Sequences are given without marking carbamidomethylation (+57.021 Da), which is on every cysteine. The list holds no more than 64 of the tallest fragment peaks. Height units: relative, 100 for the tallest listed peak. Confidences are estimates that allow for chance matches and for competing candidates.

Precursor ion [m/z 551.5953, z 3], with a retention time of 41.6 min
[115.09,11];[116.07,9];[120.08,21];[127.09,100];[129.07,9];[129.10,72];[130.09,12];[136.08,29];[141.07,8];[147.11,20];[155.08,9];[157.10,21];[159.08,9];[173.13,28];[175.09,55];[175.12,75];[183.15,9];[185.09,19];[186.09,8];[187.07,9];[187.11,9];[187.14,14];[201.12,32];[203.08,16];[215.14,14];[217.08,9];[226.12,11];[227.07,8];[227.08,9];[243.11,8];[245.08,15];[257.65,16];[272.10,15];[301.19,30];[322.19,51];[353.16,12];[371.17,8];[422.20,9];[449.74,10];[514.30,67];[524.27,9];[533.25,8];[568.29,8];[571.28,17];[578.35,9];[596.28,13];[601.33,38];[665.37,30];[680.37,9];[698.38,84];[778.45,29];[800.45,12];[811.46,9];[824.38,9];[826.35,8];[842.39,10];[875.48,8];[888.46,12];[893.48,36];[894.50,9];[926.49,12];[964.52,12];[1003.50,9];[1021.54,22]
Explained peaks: 175.12 = y1 +R, 578.35 = y4 +QFK, 665.37 = y5 +S, 778.45 = y6 +L, 893.48 = y7 +D, 964.52 = y8 +A, 1021.54 = y9 +G, 568.29 = y10^2 +N, 203.08 = b2 +AM, 875.48 = y7-H2O, 175.09 = a2, 243.11 = ANG internal, 120.08 = imm(F)
Candidate: AMEDANGADLSQFKR (0.99)
Mods: none
Calculated monoisotopic mass: 1651.7624 Da
Mass error: +1.0 ppm
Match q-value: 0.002
Measured neutral mass: 1651.764 Da
Order taken from the database: A1-M2, E3-A5, Q12-K14

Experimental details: Digestion: trypsin. The measurements used Q Exactive as the mass spectrometer and HCD for fragmentation.